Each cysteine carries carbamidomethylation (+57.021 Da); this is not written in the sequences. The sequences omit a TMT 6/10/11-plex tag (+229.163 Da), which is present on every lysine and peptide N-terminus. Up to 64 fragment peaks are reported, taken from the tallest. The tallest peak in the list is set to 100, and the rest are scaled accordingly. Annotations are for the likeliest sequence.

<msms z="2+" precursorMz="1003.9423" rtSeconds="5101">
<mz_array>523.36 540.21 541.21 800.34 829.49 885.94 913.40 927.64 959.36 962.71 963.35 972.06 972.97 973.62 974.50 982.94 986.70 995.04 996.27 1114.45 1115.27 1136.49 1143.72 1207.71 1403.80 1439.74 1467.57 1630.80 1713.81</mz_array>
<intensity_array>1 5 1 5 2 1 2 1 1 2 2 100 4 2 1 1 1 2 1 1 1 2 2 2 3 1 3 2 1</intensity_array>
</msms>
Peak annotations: y7 (800.34), b7 (1207.71)
Interpretation: FYCEM(ox)CAPYPGNPR
Certainty: probable
Theoretical neutral mass: 2005.8688 Da
Mass error: +0.6 ppm
Intensity explained: 5%
Backbone bonds with an ion: 1 of 13
Taxon: Paratrimastix pyriformis
Observed mass: 2005.870 Da

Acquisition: The material is from Paratrimastix pyriformis. The sample: material: cells; tmt channels: differential centrifugation subcellular fractions (LOPIT). The proteins had been digested by trypsin. Acquired on Orbitrap Fusion with CID. The fragment scans are low resolution (about ±0.5 m/z).